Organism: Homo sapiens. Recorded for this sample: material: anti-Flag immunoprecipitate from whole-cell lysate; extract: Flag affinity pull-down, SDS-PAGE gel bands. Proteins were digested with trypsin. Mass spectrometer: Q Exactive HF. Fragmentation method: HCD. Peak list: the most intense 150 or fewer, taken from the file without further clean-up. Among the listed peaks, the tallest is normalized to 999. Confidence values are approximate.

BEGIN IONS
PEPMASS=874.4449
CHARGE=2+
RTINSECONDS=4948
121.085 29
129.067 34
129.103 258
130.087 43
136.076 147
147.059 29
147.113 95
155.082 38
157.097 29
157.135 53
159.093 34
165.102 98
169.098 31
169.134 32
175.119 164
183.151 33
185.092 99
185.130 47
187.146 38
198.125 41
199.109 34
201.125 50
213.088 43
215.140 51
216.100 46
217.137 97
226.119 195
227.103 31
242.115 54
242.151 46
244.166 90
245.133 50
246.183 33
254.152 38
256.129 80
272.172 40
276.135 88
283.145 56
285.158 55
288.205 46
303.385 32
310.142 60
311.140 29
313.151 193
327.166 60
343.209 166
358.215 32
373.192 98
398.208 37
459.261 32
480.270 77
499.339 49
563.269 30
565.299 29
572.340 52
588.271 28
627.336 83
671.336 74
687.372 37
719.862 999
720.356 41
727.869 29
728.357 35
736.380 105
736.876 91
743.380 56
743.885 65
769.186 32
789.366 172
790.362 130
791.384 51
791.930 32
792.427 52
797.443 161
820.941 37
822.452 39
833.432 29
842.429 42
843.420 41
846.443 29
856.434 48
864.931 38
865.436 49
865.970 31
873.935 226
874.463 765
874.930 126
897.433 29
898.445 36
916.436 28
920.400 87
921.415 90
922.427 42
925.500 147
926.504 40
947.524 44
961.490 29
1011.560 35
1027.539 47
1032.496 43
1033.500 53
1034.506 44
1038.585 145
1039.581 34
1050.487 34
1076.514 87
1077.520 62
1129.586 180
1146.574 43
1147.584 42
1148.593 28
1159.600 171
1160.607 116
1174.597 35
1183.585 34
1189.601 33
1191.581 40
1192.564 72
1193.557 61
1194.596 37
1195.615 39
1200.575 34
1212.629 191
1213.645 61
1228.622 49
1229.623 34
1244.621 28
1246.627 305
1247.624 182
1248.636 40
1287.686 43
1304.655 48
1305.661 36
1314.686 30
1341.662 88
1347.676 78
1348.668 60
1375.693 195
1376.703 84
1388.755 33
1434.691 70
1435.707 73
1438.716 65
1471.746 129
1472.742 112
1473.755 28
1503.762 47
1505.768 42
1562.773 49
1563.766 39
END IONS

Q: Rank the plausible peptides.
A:
- MLQYC(+71.04)LQGLFHPAR (confident, 99%)

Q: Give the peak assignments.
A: 1375.693 is y11 | 1212.629 is y10 | 343.209 is y3 | 175.119 is y1 | 797.443 is y7 | 925.500 is y8 | 136.076 is imm. Y | 1038.585 is y9 | 373.192 is b3 | 217.137 is a2 | 1376.703 is y11 isotope | 627.336 is y5 | 480.270 is y4 | 245.133 is b2 | 865.436 is prec-H2O^2+ | 1503.762 is y12 | 926.504 is y8 isotope | 1195.615 is y10-NH3 | 1039.581 is y9 isotope

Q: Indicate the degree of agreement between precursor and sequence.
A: Theoretical m/z = 874.4422, thus error = +3.1 ppm.

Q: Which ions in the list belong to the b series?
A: b2 and b3.

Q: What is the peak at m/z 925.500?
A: Peak m/z 925.500 -> y8: the last 8 residues (QGLFHPAR), charge 1+.

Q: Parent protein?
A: Splicing factor 3B subunit 1 (SF3B1, O75533), residues 1246 to 1259.